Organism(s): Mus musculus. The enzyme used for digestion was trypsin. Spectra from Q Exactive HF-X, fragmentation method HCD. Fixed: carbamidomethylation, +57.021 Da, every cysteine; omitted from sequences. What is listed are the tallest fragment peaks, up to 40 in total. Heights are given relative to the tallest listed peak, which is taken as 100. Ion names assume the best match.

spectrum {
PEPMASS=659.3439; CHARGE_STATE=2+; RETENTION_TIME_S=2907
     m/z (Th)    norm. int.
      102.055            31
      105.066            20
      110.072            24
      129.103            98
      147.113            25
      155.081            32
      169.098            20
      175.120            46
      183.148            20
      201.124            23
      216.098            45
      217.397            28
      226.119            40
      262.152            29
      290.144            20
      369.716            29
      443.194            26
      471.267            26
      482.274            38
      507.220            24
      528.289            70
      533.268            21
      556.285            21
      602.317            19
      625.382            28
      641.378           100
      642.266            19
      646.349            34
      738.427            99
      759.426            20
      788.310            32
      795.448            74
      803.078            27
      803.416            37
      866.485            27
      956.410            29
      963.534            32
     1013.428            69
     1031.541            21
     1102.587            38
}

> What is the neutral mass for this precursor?
1316.673 Da, the result of (m/z minus 1.00728) times 2.

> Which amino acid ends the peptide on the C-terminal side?
Arginine, R.

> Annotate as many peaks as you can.
175.120 -> y1 | 216.098 -> b2 | 1102.587 -> y11 | 646.349 -> y6 | 102.055 -> imm(E) | 262.152 -> y2 | 533.268 -> y5 | 1031.541 -> y10 | 759.426 -> y7

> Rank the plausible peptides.
#1 SQASGQLLAAESR [very strong, 99%]